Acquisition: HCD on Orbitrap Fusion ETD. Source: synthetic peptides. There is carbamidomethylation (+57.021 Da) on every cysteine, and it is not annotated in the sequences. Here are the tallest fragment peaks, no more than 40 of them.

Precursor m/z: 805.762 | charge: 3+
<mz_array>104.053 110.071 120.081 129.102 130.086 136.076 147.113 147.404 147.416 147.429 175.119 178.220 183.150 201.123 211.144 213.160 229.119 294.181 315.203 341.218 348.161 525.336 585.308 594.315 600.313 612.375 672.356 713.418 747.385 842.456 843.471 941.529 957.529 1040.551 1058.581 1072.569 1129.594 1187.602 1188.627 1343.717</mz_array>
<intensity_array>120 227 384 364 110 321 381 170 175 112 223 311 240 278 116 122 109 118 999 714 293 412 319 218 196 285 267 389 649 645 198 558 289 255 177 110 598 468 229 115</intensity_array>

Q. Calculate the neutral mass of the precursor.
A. 2414.264 Da, found by subtracting 1.00728 from the m/z and multiplying the difference by 3.

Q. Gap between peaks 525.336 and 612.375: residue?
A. Gap 87.039: serine (S), residue mass 87.032.

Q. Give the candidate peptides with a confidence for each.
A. IVSHYFPLTEVGMVETSPLPAK (near certain)

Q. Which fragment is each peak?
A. imm. M (104.053), imm. H (110.071), imm. F (120.081), y1-H2O (129.102), y1-NH3 (130.086), imm. Y (136.076), y1 (147.113), PL-CO internal (183.150), y2-NH3 (201.123), PL internal (211.144), b2 (213.160), EV internal (229.119), y3 (315.203), y5 (525.336), b10-H2O^2 (585.308), b10^2 (594.315), b5 (600.313), y6 (612.375), b12^2 (672.356), y7 (713.418), b6 (747.385), y8 (842.456), y8 13C (843.471), y9 (941.529), b8 (957.529), b9-H2O (1040.551), b9 (1058.581), y10 (1072.569), y11 (1129.594), b10 (1187.602), b12 (1343.717)

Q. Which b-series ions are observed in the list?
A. b2, b5, b6, b8, b9, b10 and b12.